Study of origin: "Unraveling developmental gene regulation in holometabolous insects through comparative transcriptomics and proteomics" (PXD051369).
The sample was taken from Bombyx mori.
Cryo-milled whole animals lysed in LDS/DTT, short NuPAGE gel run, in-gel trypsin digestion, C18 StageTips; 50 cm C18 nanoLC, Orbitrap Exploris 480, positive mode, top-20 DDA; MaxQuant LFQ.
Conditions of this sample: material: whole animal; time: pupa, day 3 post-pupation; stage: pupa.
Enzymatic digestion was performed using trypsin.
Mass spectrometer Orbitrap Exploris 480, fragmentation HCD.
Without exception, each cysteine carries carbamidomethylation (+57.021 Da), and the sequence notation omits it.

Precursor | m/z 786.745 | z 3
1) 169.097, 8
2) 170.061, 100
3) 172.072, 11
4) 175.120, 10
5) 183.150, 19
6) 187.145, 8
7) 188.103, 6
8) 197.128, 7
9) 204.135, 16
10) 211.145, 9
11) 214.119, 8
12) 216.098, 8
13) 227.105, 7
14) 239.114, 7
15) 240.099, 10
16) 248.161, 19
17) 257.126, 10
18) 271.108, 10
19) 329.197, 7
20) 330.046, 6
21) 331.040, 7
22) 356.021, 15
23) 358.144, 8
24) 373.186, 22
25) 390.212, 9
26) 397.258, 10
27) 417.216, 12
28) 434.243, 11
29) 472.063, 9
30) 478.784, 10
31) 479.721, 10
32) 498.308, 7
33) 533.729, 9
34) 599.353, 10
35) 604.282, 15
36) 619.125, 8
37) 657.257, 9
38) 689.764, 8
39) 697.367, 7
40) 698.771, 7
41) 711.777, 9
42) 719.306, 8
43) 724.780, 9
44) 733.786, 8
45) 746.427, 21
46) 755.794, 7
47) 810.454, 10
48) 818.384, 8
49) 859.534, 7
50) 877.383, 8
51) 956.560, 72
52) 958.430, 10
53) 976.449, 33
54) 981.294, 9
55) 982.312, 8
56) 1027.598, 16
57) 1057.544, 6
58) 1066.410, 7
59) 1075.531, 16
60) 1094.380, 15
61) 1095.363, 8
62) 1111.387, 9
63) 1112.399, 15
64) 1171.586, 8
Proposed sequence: VPEMFVDTGVQQAPIFTTHLK
How sure: 99%
PTMs: none
Calculated monoisotopic mass: 2357.2090 Da
Share of listed intensity explained: 29%
Neutral mass: 2357.213 Da
Residues whose order the peaks leave open: V1-P2, E3-F5, V6-D7, T8-G9, V10-Q12, P14-I15, H19-K21
Annotation: 956.560 (y_8); 976.449 (b_9); 746.427 (y_6); 1027.598 (y_9); 604.282 (b_5); 397.258 (y_3); 478.784 (y_8²⁺); 958.430 (b_9-H2O); 599.353 (y_5); 818.384 (b_7); 719.306 (internal PEMFVD); 358.144 (internal PEM); 697.367 (internal PIFTTH); 197.128 (b_2); 498.308 (y_4)